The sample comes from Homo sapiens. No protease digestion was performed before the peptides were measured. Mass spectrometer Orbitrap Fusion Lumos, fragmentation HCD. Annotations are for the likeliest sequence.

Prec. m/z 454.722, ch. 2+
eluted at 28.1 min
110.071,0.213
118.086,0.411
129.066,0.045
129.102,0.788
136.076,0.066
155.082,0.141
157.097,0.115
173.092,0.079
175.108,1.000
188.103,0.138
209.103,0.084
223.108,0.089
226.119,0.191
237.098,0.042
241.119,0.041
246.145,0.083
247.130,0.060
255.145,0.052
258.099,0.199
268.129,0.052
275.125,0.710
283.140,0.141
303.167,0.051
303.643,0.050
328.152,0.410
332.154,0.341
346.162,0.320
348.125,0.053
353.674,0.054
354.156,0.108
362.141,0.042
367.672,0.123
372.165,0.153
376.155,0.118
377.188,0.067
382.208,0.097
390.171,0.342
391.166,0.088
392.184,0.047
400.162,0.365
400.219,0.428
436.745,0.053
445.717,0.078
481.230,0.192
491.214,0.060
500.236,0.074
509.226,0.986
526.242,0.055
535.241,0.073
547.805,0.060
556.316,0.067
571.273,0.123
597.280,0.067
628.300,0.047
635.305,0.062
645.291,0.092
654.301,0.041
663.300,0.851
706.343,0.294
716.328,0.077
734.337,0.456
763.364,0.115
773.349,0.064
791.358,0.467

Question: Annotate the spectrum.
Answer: y1+ at 118.086, y2+ at 175.108, y3+ at 246.145, y4+ at 303.167, y5+ at 400.219, b2+ at 275.125, b3+ at 346.162, b4+ at 509.226, b5++ at 303.643, b6+ at 663.300, b6++ at 332.154, b7+ at 734.337, b7++ at 367.672, b8+ at 791.358, y2-H2O+ at 157.097, b3-H2O+ at 328.152, b4-H2O+ at 491.214, b6-H2O+ at 645.291, b7-H2O+ at 716.328, b8-H2O+ at 773.349, a2+ at 247.130, a4+ at 481.230, a6+ at 635.305, a7+ at 706.343, a8+ at 763.364, p-H2O++ at 445.717, internal-GA at 129.066, internal-PG at 155.082, internal-HA at 209.103, internal-PGA at 226.119, internal-PGAG at 283.140, internal-HAY at 372.165, immonium H at 110.071, immonium Y at 136.076

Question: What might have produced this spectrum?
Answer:
#1 HHAYPGAGV (near certain)